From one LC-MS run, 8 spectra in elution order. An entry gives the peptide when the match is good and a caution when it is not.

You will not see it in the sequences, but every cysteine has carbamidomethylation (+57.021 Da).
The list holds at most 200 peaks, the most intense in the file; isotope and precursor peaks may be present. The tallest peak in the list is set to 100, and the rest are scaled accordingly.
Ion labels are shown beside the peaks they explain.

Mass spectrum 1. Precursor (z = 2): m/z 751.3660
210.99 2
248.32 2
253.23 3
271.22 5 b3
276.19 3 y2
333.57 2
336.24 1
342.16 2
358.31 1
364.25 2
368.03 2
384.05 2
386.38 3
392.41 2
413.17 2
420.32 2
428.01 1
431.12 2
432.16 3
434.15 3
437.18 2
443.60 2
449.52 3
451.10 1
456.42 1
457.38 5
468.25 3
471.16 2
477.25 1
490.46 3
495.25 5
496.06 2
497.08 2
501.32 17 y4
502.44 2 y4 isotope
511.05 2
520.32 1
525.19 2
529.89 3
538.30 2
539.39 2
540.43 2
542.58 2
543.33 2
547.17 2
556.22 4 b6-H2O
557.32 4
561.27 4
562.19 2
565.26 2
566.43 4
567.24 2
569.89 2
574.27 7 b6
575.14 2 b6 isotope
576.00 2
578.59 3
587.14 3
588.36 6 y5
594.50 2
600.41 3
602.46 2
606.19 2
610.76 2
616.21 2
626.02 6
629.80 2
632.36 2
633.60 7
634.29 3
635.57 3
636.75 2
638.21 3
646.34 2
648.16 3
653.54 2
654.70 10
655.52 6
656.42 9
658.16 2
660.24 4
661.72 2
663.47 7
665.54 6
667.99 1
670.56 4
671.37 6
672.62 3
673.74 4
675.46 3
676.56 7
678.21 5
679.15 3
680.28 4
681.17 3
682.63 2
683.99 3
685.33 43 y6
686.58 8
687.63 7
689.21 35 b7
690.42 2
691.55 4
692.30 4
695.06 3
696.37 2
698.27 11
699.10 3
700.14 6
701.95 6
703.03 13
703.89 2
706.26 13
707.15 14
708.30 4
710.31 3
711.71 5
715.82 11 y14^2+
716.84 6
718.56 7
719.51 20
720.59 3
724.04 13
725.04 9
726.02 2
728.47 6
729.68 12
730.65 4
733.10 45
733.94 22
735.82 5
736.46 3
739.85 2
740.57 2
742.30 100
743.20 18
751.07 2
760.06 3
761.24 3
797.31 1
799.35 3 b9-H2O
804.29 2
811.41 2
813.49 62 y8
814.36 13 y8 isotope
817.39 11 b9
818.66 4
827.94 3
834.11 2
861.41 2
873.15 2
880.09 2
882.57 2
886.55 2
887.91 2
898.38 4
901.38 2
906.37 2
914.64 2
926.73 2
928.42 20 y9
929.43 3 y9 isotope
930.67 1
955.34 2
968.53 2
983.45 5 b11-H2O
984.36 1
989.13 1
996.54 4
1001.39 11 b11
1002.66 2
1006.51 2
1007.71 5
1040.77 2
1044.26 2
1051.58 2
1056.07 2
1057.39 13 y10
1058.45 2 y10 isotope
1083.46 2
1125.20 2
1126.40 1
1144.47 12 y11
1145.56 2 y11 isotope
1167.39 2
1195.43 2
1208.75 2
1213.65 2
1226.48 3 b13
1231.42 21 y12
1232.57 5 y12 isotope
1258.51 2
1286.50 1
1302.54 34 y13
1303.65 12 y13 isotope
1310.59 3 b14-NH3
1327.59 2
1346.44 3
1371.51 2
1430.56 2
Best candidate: AKASSEDAGPSPQTR
Assignment confidence: 0.99
Precursor error: +0.4 ppm

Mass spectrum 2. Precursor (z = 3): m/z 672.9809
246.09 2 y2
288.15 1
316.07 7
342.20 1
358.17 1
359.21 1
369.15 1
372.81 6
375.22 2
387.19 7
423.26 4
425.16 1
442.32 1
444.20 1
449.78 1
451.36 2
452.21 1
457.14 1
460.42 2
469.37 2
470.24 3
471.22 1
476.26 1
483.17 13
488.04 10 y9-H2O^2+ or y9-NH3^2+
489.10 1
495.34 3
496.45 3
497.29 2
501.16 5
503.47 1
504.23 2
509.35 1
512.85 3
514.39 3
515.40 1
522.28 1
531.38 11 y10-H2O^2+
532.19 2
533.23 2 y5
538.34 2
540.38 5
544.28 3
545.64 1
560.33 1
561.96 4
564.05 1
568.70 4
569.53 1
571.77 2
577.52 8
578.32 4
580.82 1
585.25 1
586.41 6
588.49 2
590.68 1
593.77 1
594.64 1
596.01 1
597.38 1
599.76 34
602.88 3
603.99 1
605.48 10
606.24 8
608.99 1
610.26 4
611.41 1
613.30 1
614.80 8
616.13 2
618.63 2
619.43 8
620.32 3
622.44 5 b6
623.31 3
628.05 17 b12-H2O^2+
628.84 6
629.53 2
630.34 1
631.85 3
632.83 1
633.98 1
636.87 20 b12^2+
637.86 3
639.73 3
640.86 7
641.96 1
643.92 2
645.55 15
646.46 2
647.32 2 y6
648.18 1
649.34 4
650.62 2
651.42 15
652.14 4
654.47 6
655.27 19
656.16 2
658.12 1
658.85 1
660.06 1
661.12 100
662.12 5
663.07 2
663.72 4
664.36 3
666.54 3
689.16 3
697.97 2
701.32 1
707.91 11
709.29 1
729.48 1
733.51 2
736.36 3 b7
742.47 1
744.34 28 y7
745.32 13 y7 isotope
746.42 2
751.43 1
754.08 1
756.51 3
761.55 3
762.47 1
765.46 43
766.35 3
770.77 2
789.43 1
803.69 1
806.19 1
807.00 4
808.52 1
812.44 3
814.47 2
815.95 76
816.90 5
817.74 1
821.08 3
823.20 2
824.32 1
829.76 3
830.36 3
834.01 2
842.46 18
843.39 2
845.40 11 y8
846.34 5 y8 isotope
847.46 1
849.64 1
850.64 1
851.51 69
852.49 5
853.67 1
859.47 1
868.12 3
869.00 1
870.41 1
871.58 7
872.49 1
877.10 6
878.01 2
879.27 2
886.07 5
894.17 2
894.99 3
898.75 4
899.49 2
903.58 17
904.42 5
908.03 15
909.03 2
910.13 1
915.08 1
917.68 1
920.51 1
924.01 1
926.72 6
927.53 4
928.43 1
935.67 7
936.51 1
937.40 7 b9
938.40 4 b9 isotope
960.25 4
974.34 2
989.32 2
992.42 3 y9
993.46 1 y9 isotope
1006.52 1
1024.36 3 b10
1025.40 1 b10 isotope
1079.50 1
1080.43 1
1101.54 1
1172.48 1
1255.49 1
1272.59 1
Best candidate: LGNSHINSNSM(+15.99)TPNGTEVK isolated at M+1
Assignment confidence: 0.30
Alternatives: LGNSHINSN(+0.98)SM(+15.99)TPNGTEVK (confidence 0.30); LGNSHIN(+0.98)SNSM(+15.99)TPNGTEVK (confidence 0.15); LGNSHINSNSM(+15.99)TPN(+0.98)GTEVK (confidence 0.10)

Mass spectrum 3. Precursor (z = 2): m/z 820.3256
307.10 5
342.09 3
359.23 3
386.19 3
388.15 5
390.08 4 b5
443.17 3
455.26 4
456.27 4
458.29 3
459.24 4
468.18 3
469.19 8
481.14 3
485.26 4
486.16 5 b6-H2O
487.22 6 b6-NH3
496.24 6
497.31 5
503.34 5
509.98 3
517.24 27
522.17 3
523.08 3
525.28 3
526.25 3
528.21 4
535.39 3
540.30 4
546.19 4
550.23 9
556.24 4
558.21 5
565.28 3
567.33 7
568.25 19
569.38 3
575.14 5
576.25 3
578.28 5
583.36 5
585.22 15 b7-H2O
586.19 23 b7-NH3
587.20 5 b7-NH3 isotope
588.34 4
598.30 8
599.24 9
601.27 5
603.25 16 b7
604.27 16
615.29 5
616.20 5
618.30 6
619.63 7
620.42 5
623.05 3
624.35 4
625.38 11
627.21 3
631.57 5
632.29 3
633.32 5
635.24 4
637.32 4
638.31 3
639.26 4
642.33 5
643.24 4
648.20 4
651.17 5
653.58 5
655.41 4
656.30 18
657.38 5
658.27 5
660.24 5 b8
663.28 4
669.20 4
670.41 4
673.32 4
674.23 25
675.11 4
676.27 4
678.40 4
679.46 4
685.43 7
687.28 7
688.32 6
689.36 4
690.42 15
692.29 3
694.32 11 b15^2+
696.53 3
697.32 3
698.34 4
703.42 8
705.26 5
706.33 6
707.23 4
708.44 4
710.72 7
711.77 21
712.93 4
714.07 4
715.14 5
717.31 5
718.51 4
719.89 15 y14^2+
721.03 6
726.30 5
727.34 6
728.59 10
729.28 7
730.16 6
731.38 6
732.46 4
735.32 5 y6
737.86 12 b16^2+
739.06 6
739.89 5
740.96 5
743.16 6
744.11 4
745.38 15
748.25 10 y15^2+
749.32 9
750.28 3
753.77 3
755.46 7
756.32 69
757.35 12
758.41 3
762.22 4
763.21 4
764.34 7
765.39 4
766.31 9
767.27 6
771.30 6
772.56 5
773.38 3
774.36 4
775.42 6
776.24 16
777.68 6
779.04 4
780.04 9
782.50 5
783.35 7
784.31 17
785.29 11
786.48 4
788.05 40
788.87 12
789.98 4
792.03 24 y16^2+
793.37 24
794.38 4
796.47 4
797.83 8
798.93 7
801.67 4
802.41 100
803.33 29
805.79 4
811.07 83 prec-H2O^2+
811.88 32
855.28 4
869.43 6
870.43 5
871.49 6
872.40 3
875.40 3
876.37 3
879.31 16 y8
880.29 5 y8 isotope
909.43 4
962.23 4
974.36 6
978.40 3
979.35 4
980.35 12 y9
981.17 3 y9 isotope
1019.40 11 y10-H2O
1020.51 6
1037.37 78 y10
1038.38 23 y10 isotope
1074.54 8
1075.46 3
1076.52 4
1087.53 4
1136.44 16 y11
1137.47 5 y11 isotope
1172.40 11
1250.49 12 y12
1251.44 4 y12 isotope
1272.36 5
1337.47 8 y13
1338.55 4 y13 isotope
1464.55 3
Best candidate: GSGTSNVGTSGDHDDSF
Assignment confidence: 0.99
Precursor error: -1.7 ppm

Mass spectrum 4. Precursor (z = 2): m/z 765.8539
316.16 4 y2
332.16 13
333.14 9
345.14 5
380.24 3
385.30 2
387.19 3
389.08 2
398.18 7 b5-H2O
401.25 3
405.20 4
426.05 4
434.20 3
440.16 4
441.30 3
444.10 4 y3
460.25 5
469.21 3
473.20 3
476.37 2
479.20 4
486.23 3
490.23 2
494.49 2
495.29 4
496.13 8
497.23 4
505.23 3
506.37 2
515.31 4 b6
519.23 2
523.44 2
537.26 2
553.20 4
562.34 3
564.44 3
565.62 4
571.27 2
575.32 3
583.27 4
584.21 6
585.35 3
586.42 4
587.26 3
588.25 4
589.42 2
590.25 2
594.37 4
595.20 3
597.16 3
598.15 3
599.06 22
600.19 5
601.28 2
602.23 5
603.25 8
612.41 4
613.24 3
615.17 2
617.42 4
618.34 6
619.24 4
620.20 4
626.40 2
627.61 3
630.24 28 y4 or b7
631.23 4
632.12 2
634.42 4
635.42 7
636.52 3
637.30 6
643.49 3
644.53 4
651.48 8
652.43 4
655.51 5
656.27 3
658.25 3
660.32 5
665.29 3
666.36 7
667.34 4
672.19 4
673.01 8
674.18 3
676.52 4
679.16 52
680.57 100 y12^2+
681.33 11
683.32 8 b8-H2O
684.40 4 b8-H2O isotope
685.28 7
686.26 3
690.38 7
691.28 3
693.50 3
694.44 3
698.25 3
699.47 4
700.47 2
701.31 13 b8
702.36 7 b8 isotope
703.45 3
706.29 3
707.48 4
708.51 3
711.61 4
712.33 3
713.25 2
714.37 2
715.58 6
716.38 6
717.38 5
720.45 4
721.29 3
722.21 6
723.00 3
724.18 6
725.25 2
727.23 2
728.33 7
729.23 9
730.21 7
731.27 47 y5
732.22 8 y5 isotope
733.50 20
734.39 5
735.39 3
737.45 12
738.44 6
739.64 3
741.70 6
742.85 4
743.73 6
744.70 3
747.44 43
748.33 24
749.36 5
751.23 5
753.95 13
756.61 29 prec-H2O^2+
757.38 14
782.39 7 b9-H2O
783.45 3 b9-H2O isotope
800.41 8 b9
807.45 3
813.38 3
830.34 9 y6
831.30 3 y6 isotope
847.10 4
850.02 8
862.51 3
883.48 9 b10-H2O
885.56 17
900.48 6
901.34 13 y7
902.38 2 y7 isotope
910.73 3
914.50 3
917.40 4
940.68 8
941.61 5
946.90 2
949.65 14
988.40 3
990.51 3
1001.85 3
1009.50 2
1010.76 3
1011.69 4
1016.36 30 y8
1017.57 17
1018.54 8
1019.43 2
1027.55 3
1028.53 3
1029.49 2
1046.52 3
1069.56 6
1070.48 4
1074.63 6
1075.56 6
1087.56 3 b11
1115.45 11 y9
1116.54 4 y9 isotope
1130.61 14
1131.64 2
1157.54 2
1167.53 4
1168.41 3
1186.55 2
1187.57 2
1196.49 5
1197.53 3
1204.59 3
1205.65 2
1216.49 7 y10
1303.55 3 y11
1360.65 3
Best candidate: VAGSTVDAVTWQHC
Assignment confidence: 0.99
Precursor error: -0.0 ppm

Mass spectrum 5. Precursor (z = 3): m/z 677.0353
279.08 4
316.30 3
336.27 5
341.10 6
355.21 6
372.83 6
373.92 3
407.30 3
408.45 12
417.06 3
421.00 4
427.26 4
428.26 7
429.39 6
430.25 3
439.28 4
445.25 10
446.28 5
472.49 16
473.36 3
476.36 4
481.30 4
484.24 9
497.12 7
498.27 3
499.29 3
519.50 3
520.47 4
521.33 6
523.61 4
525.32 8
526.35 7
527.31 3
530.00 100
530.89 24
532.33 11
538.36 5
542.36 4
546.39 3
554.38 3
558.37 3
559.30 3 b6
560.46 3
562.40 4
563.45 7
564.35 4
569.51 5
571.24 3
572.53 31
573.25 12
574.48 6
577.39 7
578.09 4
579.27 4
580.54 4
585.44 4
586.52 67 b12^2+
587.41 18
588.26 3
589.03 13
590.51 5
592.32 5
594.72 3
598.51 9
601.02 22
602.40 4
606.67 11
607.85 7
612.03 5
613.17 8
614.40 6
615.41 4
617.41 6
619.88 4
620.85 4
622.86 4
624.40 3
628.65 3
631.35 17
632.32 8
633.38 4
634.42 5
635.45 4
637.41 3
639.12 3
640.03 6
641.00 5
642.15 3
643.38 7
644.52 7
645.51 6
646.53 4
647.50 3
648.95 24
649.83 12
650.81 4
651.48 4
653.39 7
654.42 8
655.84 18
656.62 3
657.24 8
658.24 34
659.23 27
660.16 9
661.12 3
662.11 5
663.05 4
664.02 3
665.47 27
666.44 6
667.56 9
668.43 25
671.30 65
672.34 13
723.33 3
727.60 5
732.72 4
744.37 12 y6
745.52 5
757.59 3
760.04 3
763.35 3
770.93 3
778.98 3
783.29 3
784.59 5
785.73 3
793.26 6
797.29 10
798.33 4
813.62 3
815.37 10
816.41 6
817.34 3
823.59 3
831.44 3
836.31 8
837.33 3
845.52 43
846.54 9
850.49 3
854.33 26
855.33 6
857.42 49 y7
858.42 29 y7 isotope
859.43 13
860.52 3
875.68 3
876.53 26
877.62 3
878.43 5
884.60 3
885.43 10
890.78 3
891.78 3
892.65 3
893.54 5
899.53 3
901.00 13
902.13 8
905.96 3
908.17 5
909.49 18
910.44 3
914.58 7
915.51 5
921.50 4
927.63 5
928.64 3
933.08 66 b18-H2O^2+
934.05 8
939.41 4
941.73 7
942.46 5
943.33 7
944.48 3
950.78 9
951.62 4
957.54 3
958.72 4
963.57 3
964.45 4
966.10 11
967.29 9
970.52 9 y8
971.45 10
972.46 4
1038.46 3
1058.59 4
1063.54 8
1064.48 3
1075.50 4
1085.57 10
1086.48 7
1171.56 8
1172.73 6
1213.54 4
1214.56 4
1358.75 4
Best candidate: VTGVTTQ(+0.98)GVKSLLTSM(+15.99)YVK
Assignment confidence: 0.55
Alternatives: VTGVTTQGVKSLLTSM(+15.99)YVK isolated at M+1 (confidence 0.35)
The 1 Da shift has two readings: isotope or deamidation.

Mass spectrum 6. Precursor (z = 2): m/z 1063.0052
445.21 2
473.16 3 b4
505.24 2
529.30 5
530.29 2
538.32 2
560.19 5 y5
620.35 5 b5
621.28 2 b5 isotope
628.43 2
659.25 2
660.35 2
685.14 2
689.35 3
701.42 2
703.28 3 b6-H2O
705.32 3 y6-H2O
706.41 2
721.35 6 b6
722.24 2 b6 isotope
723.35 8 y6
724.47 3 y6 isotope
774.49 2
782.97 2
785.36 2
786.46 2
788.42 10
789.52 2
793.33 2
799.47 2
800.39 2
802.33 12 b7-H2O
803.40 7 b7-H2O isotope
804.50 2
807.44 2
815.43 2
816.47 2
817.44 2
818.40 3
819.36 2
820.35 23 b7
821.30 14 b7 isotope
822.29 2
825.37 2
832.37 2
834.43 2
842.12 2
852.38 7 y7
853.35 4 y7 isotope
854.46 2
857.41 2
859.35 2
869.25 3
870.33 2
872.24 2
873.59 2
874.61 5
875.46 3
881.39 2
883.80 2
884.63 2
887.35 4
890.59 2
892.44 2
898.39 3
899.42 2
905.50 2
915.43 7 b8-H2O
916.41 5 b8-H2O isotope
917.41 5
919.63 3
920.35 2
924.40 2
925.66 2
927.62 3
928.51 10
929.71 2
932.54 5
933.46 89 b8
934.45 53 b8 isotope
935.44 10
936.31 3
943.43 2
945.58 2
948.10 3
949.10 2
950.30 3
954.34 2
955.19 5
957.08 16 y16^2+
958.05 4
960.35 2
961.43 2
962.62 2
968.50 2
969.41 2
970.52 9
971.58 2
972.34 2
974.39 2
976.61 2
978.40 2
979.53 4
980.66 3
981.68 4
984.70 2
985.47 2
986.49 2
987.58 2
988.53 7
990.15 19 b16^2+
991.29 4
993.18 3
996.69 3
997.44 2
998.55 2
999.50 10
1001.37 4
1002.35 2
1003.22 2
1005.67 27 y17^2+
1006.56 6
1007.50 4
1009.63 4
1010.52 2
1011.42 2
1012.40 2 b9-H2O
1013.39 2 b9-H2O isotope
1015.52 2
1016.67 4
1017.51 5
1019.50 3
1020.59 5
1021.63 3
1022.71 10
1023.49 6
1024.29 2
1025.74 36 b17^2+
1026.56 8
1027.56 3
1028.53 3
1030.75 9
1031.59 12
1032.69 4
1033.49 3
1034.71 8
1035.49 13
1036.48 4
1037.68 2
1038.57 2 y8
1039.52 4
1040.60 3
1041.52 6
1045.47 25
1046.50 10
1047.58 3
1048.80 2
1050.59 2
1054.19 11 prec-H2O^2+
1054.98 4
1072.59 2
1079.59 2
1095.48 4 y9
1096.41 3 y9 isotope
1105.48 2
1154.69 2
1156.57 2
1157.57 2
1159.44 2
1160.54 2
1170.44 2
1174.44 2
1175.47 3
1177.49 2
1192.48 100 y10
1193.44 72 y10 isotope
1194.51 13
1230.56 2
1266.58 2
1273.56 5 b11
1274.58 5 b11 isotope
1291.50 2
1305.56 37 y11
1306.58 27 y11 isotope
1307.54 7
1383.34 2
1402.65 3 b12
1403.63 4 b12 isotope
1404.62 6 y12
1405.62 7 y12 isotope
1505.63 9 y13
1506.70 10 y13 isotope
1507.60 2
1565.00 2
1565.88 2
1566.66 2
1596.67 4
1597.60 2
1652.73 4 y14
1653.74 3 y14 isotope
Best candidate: DPPYFTVLPGWEYRQEAG
Assignment confidence: 0.99
Precursor error: +0.3 ppm

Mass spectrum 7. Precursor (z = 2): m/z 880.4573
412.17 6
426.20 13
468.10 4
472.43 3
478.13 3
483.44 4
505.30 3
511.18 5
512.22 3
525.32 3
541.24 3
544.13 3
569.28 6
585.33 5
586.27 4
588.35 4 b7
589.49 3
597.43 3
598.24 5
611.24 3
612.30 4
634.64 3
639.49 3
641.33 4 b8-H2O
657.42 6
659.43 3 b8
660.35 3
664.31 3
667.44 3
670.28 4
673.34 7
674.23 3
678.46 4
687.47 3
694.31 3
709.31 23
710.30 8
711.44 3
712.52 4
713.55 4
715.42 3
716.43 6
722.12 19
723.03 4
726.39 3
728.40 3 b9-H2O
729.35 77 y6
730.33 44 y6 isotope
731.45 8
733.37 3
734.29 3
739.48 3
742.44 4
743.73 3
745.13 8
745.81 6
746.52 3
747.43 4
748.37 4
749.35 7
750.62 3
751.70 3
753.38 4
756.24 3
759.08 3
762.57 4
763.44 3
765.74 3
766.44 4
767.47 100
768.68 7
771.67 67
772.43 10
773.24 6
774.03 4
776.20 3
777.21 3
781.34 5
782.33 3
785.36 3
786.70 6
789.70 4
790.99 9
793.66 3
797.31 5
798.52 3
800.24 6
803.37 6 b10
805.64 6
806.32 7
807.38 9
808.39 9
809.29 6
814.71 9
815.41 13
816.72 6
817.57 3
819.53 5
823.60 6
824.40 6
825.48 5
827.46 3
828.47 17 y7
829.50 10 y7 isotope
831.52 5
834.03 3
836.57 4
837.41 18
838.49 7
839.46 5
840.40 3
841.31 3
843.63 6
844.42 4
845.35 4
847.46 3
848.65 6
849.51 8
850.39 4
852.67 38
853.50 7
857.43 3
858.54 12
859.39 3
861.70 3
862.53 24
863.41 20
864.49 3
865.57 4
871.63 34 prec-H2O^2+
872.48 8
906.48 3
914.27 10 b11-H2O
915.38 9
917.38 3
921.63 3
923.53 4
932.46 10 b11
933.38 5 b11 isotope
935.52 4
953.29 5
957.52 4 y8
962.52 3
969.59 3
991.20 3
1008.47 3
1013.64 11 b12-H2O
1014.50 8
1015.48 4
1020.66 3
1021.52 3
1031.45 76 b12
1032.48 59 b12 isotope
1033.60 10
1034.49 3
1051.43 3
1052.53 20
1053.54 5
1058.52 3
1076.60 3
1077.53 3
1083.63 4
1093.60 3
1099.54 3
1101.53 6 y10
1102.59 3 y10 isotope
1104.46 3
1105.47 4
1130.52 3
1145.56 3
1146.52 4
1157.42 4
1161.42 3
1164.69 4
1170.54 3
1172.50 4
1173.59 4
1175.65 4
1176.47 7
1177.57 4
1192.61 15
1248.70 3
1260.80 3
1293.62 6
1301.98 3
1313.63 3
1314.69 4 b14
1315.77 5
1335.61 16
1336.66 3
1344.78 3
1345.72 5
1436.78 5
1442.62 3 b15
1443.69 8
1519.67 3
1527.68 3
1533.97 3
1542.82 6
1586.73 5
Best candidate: VVGGFGAASGEVPWQVSL
Assignment confidence: 0.90
Precursor error: +3.4 ppm

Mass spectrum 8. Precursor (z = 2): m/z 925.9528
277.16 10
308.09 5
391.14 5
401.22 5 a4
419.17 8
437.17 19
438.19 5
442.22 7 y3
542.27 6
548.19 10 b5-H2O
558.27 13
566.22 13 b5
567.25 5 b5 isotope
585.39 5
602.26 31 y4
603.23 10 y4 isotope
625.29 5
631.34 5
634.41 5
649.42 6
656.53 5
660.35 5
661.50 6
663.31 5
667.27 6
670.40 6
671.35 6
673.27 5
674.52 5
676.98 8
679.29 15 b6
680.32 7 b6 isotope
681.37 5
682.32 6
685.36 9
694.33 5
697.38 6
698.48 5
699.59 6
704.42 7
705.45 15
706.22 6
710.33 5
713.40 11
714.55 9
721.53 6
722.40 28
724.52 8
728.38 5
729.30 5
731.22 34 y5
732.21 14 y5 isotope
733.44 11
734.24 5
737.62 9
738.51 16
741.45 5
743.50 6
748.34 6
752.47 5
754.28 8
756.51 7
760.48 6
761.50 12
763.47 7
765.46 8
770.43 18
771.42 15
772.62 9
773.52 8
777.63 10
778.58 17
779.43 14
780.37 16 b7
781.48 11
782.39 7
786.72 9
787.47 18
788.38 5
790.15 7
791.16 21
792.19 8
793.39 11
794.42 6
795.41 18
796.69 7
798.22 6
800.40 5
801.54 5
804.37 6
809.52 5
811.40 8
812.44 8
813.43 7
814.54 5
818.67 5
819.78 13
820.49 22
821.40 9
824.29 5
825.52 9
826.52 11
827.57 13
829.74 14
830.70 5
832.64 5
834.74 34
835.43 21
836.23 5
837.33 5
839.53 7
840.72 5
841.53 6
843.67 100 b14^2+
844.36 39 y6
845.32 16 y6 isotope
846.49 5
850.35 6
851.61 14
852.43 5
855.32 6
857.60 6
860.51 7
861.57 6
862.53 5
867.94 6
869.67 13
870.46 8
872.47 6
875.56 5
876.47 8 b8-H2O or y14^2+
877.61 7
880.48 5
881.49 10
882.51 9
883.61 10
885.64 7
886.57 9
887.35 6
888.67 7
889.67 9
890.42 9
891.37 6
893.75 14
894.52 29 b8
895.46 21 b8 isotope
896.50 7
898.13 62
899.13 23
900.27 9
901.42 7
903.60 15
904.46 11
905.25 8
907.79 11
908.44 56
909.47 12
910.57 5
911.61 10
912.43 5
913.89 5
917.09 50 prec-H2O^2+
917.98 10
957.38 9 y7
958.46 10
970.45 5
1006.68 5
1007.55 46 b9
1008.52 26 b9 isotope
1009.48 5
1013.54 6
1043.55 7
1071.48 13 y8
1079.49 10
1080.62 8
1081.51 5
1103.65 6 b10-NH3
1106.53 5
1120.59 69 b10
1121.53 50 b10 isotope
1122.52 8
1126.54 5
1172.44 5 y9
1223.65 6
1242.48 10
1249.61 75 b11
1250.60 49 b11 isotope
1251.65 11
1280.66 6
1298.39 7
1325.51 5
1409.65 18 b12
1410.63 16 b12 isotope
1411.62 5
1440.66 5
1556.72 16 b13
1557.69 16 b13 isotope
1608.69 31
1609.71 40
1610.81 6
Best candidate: VISEHLTNLLECFEF
Assignment confidence: 0.99
Precursor error: -0.5 ppm

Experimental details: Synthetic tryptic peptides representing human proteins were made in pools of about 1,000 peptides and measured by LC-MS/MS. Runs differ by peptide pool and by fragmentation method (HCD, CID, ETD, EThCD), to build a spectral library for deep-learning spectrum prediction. Conditions of this sample: run type: standard; material: synthetic tryptic peptide pool. Instrument used: Orbitrap Fusion ETD. Fragmentation used: CID. The fragment scans are low resolution (about ±0.5 m/z). Origin: chemical peptide synthesis.